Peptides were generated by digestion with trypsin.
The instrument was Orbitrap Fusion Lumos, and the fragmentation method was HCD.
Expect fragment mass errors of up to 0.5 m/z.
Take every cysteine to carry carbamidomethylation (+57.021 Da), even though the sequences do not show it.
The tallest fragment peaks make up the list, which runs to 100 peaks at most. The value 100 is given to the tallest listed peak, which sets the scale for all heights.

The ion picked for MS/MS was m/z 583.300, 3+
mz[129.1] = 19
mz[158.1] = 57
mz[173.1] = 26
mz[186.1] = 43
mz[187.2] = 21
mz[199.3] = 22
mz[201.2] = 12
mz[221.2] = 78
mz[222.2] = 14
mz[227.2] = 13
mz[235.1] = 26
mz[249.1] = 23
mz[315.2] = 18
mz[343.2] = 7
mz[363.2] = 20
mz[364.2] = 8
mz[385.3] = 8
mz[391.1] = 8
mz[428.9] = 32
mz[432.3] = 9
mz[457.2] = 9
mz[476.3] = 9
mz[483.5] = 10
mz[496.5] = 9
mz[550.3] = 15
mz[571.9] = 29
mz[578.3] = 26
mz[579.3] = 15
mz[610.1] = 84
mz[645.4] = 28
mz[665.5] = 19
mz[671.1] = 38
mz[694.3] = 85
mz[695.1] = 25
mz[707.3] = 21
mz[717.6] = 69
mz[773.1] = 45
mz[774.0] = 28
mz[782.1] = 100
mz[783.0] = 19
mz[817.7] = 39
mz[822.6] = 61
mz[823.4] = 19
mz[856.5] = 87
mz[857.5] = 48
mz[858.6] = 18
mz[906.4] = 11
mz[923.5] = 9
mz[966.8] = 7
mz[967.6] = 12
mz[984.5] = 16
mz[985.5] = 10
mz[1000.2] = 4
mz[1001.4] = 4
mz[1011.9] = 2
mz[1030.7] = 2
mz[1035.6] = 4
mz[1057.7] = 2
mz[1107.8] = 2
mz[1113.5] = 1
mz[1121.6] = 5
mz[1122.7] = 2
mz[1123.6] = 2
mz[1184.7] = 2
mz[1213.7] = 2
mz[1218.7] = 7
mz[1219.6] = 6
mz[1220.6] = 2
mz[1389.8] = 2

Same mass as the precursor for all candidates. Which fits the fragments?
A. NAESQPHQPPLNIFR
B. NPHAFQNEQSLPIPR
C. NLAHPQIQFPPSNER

It's A: NAESQPHQPPLNIFR.

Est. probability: 0.99
Peak assignments: a2 158.1 | b2 186.1 | b3 315.2 | b4-NH3 385.3 | y7²⁺ 428.9 | y10²⁺ 610.1 | y5-NH3 645.4 | y12²⁺ 717.6 | y13-H2O²⁺ 773.1 | y13²⁺ 782.1 | y14²⁺ 817.7 | y7 856.5 | y7 13C 857.5 | y8 984.5 | y8 13C 985.5 | y9 1121.6 | y9 13C 1122.7 | y10 1218.7 | y10 13C 1219.6